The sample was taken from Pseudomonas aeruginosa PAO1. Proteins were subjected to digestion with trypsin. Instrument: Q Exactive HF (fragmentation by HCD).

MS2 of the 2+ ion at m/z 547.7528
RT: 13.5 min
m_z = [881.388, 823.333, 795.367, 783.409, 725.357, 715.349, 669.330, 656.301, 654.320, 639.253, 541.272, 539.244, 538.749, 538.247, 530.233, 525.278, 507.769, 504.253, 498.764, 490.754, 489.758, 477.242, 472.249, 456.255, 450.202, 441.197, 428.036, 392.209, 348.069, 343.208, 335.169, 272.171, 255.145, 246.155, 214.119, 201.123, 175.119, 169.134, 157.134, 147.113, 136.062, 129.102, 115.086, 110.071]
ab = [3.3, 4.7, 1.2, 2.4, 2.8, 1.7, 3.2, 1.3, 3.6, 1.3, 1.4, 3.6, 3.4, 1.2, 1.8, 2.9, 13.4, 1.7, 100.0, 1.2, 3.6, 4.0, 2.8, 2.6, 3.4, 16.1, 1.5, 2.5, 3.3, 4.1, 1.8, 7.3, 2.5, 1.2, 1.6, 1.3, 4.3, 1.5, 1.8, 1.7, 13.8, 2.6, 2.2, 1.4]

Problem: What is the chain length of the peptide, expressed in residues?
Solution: It contains 9 residues.

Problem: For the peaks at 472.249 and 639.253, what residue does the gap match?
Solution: It works out to 167.004, which fits serine (S) with phosphorylation (residue mass 166.998).

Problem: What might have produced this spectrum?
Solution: ALRDS[Phospho]EAPR
Match confidence: 99%

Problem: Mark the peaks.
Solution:
- y1, 175.12
- y2, 272.17
- y3, 343.21
- y4, 472.25
- y5, 639.25
- b4, 456.26
- b7, 823.33
- y2-NH3, 255.15
- y5-H3PO4, 541.27
- y6-H3PO4, 656.30
- b5-H3PO4, 525.28
- b6-H3PO4, 654.32
- b7-H3PO4, 725.36
- a2, 157.13
- prec-H3PO4^2, 498.76
- prec-H2O^2, 538.75
- prec-NH3^2, 539.24

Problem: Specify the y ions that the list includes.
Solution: y1, y2, y3, y4 and y5.